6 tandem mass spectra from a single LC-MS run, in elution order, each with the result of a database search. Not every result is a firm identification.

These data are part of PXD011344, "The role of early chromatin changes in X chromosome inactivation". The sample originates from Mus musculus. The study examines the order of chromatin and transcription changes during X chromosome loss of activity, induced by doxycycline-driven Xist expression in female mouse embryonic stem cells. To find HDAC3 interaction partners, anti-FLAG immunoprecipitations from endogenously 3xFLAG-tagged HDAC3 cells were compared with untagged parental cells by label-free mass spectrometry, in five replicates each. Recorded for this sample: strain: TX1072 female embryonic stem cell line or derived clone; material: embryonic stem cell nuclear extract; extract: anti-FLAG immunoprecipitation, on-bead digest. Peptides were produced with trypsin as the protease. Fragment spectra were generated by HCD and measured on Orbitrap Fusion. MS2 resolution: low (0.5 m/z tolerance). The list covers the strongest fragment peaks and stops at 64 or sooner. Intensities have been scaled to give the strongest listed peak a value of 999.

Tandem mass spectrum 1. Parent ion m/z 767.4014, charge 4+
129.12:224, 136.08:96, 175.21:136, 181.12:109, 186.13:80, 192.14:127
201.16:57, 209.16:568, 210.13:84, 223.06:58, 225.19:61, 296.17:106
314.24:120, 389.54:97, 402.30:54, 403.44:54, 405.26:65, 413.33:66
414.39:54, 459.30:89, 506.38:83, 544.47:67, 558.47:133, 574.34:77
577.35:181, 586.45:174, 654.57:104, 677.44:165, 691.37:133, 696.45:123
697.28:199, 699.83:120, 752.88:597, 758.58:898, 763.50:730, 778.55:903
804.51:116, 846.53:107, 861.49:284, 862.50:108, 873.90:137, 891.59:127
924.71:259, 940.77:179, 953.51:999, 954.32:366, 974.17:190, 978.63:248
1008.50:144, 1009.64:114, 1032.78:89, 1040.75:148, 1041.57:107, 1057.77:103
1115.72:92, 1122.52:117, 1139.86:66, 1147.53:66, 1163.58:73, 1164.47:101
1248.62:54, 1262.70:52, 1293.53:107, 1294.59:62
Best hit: AHSGGNTYEGKEYKDSIIHSLPAPRPLK with an M+1 precursor (fairly high)
PTMs: none
Molecular formula: C136H213N39O42
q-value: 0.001
Protein: Paternally-expressed gene 3 protein (Peg3, Q3URU2)
Organism: Mus musculus
Order not fixed by the main ion series: A1-H2, G4-Y8, G10-I18, P22-K28
What each peak is:
129.12:224 [y(1)-H2O], 136.08:96 [imm Y], 175.21:136 [?], 181.12:109 [a(2)], 186.13:80 [?], 192.14:127 [?]
201.16:57 [?], 209.16:568 [b(2)], 210.13:84 [?], 223.06:58 [?], 225.19:61 [?], 296.17:106 [b(3)]
314.24:120 [?], 389.54:97 [?], 402.30:54 [?], 403.44:54 [?], 405.26:65 [?], 413.33:66 [?]
414.39:54 [?], 459.30:89 [b(9)^2+], 506.38:83 [?], 544.47:67 [?], 558.47:133 [y(10)^2+ or y(15)^3+], 574.34:77 [?]
577.35:181 [?], 586.45:174 [?], 654.57:104 [?], 677.44:165 [?], 691.37:133 [?], 696.45:123 [?]
697.28:199 [?], 699.83:120 [?], 752.88:597 [b(14)-H2O^2+], 758.58:898 [?], 763.50:730 [b(21)^3+ or y(14)-H2O^2+], 778.55:903 [y(7)]
804.51:116 [?], 846.53:107 [?], 861.49:284 [?], 862.50:108 [?], 873.90:137 [?], 891.59:127 [y(8)]
924.71:259 [?], 940.77:179 [?], 953.51:999 [y(26)^3+], 954.32:366 [?], 974.17:190 [?], 978.63:248 [y(9)]
1008.50:144 [?], 1009.64:114 [?], 1032.78:89 [?], 1040.75:148 [?], 1041.57:107 [?], 1057.77:103 [?]
1115.72:92 [y(10)], 1122.52:117 [?], 1139.86:66 [y(20)^2+], 1147.53:66 [?], 1163.58:73 [?], 1164.47:101 [?]
1248.62:54 [?], 1262.70:52 [y(22)-H2O^2+], 1293.53:107 [?], 1294.59:62 [?]

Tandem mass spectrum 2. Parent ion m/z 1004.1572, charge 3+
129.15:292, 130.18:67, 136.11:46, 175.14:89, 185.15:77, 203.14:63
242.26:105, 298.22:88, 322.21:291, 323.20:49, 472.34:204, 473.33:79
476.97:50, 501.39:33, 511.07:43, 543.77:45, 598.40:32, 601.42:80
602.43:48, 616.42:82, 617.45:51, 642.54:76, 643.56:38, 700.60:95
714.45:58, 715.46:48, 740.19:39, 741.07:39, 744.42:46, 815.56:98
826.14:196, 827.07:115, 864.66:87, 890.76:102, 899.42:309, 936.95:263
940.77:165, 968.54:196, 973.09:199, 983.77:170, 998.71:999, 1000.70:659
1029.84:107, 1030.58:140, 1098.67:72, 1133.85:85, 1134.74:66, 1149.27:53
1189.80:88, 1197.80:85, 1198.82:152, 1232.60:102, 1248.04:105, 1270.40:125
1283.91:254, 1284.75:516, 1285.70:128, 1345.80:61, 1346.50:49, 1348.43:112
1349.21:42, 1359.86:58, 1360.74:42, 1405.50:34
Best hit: TTLKGDQ(deam)SWITKHDDSEDHTIEPLSR (low) or TTLKGDQSWITKHDDSEDHTIEPLSR with an M+1 precursor (very low)
What each peak is, taking the likeliest candidate:
129.15:292 [?], 130.18:67 [?], 136.11:46 [?], 175.14:89 [y(1)], 185.15:77 [b(2)-H2O], 203.14:63 [b(2)]
242.26:105 [?], 298.22:88 [b(3)-H2O], 322.21:291 [?], 323.20:49 [?], 472.34:204 [y(4)], 473.33:79 [y(4) iso1]
476.97:50 [y(8)^2+], 501.39:33 [b(5)], 511.07:43 [?], 543.77:45 [?], 598.40:32 [b(6)-H2O], 601.42:80 [y(5)]
602.43:48 [?], 616.42:82 [b(6)], 617.45:51 [?], 642.54:76 [y(11)^2+], 643.56:38 [?], 700.60:95 [?]
714.45:58 [y(6)], 715.46:48 [?], 740.19:39 [?], 741.07:39 [?], 744.42:46 [?], 815.56:98 [y(7)]
826.14:196 [y(14)^2+], 827.07:115 [?], 864.66:87 [b(15)^2+], 890.76:102 [?], 899.42:309 [?], 936.95:263 [y(24)^3+]
940.77:165 [y(16)^2+], 968.54:196 [?], 973.09:199 [?], 983.77:170 [?], 998.71:999 [?], 1000.70:659 [b(9)-H2O]
1029.84:107 [b(18)^2+], 1030.58:140 [?], 1098.67:72 [b(19)^2+], 1133.85:85 [y(19)^2+], 1134.74:66 [?], 1149.27:53 [b(20)^2+]
1189.80:88 [?], 1197.80:85 [?], 1198.82:152 [?], 1232.60:102 [b(11)], 1248.04:105 [?], 1270.40:125 [b(22)^2+]
1283.91:254 [y(11) or y(22)^2+], 1284.75:516 [?], 1285.70:128 [?], 1345.80:61 [?], 1346.50:49 [?], 1348.43:112 [y(23)^2+]
1349.21:42 [?], 1359.86:58 [?], 1360.74:42 [?], 1405.50:34 [?]

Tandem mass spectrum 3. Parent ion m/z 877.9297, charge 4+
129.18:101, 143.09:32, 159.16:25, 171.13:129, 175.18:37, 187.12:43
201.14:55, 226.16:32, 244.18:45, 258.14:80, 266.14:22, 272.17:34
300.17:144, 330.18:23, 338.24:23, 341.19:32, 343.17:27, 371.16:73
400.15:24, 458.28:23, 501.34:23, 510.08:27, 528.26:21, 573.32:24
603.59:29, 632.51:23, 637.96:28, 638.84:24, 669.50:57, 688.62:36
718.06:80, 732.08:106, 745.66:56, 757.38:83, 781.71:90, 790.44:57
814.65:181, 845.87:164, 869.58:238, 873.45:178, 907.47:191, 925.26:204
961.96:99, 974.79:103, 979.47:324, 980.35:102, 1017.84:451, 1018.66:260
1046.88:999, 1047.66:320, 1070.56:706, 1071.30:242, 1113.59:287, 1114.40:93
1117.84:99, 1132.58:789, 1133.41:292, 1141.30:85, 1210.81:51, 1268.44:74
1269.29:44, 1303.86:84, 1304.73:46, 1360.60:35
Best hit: LGEASDSELADADKASVASEVSTTSSTSKPPTGRR with an M+1 precursor (medium)
What each peak is:
129.18:101 [?], 143.09:32 [a(2)], 159.16:25 [?], 171.13:129 [b(2)], 175.18:37 [y(1)], 187.12:43 [?]
201.14:55 [?], 226.16:32 [?], 244.18:45 [?], 258.14:80 [?], 266.14:22 [?], 272.17:34 [a(3)]
300.17:144 [b(3)], 330.18:23 [?], 338.24:23 [?], 341.19:32 [?], 343.17:27 [a(4)], 371.16:73 [b(4)]
400.15:24 [?], 458.28:23 [b(5)], 501.34:23 [?], 510.08:27 [?], 528.26:21 [?], 573.32:24 [b(6)]
603.59:29 [?], 632.51:23 [?], 637.96:28 [?], 638.84:24 [?], 669.50:57 [?], 688.62:36 [y(13)^2+]
718.06:80 [?], 732.08:106 [y(14)^2+], 745.66:56 [?], 757.38:83 [?], 781.71:90 [y(15)^2+], 790.44:57 [?]
814.65:181 [?], 845.87:164 [y(25)^3+ or y(16)^2+], 869.58:238 [y(26)^3+], 873.45:178 [parent-H2O^4+], 907.47:191 [y(27)^3+], 925.26:204 [y(18)^2+]
961.96:99 [?], 974.79:103 [y(19)^2+], 979.47:324 [y(29)^3+], 980.35:102 [?], 1017.84:451 [y(30)^3+ or y(20)^2+], 1018.66:260 [?]
1046.88:999 [y(31)^3+], 1047.66:320 [?], 1070.56:706 [y(32)^3+ or b(11)-H2O], 1071.30:242 [?], 1113.59:287 [y(33)^3+], 1114.40:93 [?]
1117.84:99 [y(22)^2+ or b(23)^2+], 1132.58:789 [y(34)^3+], 1133.41:292 [?], 1141.30:85 [?], 1210.81:51 [y(24)^2+], 1268.44:74 [y(25)^2+]
1269.29:44 [?], 1303.86:84 [y(26)^2+], 1304.73:46 [?], 1360.60:35 [?]

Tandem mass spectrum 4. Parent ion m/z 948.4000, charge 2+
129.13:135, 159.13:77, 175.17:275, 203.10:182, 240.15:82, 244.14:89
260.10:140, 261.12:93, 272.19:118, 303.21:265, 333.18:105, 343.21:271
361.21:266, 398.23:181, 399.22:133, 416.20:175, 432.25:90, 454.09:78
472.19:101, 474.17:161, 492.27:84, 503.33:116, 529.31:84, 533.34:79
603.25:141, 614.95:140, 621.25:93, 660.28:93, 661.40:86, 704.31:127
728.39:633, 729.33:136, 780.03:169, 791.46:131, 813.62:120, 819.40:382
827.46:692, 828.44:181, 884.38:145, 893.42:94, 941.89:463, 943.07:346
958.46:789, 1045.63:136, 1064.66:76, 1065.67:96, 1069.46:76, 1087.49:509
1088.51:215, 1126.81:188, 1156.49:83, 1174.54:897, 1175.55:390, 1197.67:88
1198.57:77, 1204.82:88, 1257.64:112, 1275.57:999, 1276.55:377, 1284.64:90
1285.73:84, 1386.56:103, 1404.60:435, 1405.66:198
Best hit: MAGTMETSEMVN(-nh3)GAAEQR (medium)
What each peak is:
129.13:135 [?], 159.13:77 [?], 175.17:275 [y(1)], 203.10:182 [b(2)], 240.15:82 [?], 244.14:89 [?]
260.10:140 [b(3)], 261.12:93 [?], 272.19:118 [?], 303.21:265 [y(2)], 333.18:105 [a(4)], 343.21:271 [b(4)-H2O]
361.21:266 [b(4)], 398.23:181 [?], 399.22:133 [?], 416.20:175 [?], 432.25:90 [y(3)], 454.09:78 [?]
472.19:101 [?], 474.17:161 [b(5)-H2O], 492.27:84 [b(5)], 503.33:116 [y(4)], 529.31:84 [?], 533.34:79 [?]
603.25:141 [b(6)-H2O], 614.95:140 [?], 621.25:93 [b(6)], 660.28:93 [?], 661.40:86 [?], 704.31:127 [b(7)-H2O]
728.39:633 [y(7)], 729.33:136 [y(7) iso1], 780.03:169 [?], 791.46:131 [b(8)-H2O], 813.62:120 [?], 819.40:382 [?]
827.46:692 [y(8)], 828.44:181 [y(8) iso1], 884.38:145 [?], 893.42:94 [?], 941.89:463 [?], 943.07:346 [?]
958.46:789 [y(9)], 1045.63:136 [?], 1064.66:76 [?], 1065.67:96 [?], 1069.46:76 [?], 1087.49:509 [y(10)]
1088.51:215 [y(10) iso1], 1126.81:188 [?], 1156.49:83 [y(11)-H2O], 1174.54:897 [y(11)], 1175.55:390 [y(11) iso1], 1197.67:88 [?]
1198.57:77 [?], 1204.82:88 [?], 1257.64:112 [?], 1275.57:999 [y(12)], 1276.55:377 [y(12) iso1], 1284.64:90 [?]
1285.73:84 [?], 1386.56:103 [?], 1404.60:435 [y(13)], 1405.66:198 [y(13) iso1]

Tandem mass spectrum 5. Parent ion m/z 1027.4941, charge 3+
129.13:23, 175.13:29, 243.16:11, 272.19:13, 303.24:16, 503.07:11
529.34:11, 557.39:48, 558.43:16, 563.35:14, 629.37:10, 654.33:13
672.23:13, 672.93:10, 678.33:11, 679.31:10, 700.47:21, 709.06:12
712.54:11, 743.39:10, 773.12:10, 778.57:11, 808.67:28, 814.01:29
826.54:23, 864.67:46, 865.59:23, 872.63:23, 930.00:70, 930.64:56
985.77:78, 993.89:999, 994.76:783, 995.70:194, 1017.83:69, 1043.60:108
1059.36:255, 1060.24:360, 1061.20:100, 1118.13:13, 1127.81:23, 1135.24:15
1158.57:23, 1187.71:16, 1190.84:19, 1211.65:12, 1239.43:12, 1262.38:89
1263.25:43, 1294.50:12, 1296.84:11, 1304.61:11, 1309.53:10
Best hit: (carb)-AEVSRDSEAAERGPEGSSPEAVPGDATIPR (very low)
What each peak is:
129.13:23 [?], 175.13:29 [y(1)], 243.16:11 [?], 272.19:13 [?], 303.24:16 [?], 503.07:11 [?]
529.34:11 [?], 557.39:48 [y(5)], 558.43:16 [y(5) iso1], 563.35:14 [?], 629.37:10 [?], 654.33:13 [?]
672.23:13 [?], 672.93:10 [?], 678.33:11 [?], 679.31:10 [?], 700.47:21 [?], 709.06:12 [?]
712.54:11 [?], 743.39:10 [?], 773.12:10 [?], 778.57:11 [?], 808.67:28 [?], 814.01:29 [?]
826.54:23 [y(8)], 864.67:46 [?], 865.59:23 [?], 872.63:23 [?], 930.00:70 [b(18)^2+], 930.64:56 [?]
985.77:78 [?], 993.89:999 [?], 994.76:783 [?], 995.70:194 [?], 1017.83:69 [?], 1043.60:108 [?]
1059.36:255 [b(10)], 1060.24:360 [?], 1061.20:100 [?], 1118.13:13 [?], 1127.81:23 [?], 1135.24:15 [?]
1158.57:23 [?], 1187.71:16 [?], 1190.84:19 [?], 1211.65:12 [?], 1239.43:12 [?], 1262.38:89 [b(25)^2+]
1263.25:43 [?], 1294.50:12 [?], 1296.84:11 [?], 1304.61:11 [?], 1309.53:10 [?]

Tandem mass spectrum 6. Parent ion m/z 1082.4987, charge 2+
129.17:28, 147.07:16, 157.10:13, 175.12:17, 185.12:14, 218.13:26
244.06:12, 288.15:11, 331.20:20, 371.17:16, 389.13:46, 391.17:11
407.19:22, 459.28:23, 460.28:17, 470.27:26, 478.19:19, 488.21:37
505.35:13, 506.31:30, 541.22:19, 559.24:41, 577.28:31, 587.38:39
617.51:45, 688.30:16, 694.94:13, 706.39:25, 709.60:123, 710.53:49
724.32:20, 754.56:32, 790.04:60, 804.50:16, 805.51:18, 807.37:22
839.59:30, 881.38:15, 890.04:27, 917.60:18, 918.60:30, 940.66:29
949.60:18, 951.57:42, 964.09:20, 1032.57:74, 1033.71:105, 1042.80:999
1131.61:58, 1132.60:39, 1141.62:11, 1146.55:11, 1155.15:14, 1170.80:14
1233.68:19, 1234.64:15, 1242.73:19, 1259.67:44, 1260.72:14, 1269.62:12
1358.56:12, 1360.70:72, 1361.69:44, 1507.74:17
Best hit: T(ph)CTTVAFTQVNSEDKGALAK (low) or TCT(ph)TVAFTQVNSEDKGALAK (very low) or TCTT(ph)VAFTQVNSEDKGALAK (very low)
The peaks do not settle the modification site.
Protein: Large ribosomal subunit protein eL8 (Rpl7a, P12970)
Organism: Mus musculus
What each peak is, taking the likeliest candidate:
129.17:28 [y(1)-H2O], 147.07:16 [?], 157.10:13 [?], 175.12:17 [?], 185.12:14 [?], 218.13:26 [y(2)]
244.06:12 [?], 288.15:11 [b(3)-H3PO4], 331.20:20 [?], 371.17:16 [?], 389.13:46 [b(4)-H3PO4], 391.17:11 [?]
407.19:22 [?], 459.28:23 [y(5)], 460.28:17 [?], 470.27:26 [?], 478.19:19 [?], 488.21:37 [b(5)-H3PO4]
505.35:13 [?], 506.31:30 [?], 541.22:19 [?], 559.24:41 [b(6)-H3PO4], 577.28:31 [?], 587.38:39 [y(6)]
617.51:45 [?], 688.30:16 [?], 694.94:13 [?], 706.39:25 [b(7)-H3PO4], 709.60:123 [?], 710.53:49 [?]
724.32:20 [?], 754.56:32 [y(14)^2+], 790.04:60 [y(15)^2+], 804.50:16 [?], 805.51:18 [?], 807.37:22 [b(8)-H3PO4]
839.59:30 [y(16)^2+], 881.38:15 [?], 890.04:27 [y(17)^2+], 917.60:18 [?], 918.60:30 [y(9)], 940.66:29 [y(18)^2+]
949.60:18 [?], 951.57:42 [?], 964.09:20 [?], 1032.57:74 [y(10)], 1033.71:105 [parent-H3PO4^2+], 1042.80:999 [?]
1131.61:58 [y(11)], 1132.60:39 [?], 1141.62:11 [?], 1146.55:11 [?], 1155.15:14 [?], 1170.80:14 [?]
1233.68:19 [?], 1234.64:15 [?], 1242.73:19 [?], 1259.67:44 [y(12)], 1260.72:14 [y(12) iso1], 1269.62:12 [?]
1358.56:12 [?], 1360.70:72 [y(13)], 1361.69:44 [y(13) iso1], 1507.74:17 [?]